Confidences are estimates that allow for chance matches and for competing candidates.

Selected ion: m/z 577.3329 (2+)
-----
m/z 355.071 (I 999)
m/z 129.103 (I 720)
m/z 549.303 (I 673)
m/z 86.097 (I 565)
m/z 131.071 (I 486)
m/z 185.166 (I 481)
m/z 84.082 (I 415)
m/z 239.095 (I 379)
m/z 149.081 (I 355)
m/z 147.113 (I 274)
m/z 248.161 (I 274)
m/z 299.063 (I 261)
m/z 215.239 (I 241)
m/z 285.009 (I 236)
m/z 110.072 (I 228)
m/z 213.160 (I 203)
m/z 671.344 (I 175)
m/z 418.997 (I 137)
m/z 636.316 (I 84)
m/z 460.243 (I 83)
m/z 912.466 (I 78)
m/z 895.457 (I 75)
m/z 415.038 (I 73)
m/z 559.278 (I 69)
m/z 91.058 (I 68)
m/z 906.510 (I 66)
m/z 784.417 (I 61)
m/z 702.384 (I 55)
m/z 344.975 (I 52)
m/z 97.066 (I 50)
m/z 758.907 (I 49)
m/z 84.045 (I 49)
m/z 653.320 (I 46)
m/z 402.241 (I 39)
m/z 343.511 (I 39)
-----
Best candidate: KIQLPNPDTK
Posterior probability: 99%
Modified residues: none; Theoretical neutral mass: 1152.6503 Da; Mass error: +0.8 ppm; Bonds covered: 6 of 9; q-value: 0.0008; Protein: 26S proteasome regulatory subunit 4 homolog (PF3D7_1008400, Q8IJW0); Protein's organism: Plasmodium falciparum; Order not fixed by the main ion series: K1-I2, P5-N6, P7-D8
Annotation:
m/z 147.113: y1
m/z 248.161: y2
m/z 460.243: y4
m/z 671.344: y6
m/z 784.417: y7
m/z 912.466: y8
m/z 906.510: b8
m/z 129.103: y1-H2O
m/z 653.320: y6-H2O
m/z 895.457: y8-NH3
m/z 84.045: imm. Q-NH3
m/z 84.082: imm. K-NH3
m/z 86.097: imm. L/I

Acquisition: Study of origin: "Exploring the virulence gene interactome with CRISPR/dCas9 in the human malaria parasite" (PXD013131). Sample origin: Plasmodium falciparum 3D7. Conditions of this sample: strain: 3D7. The sample was digested using trypsin. Note that the data were acquired on Q Exactive HF-X with HCD fragmentation.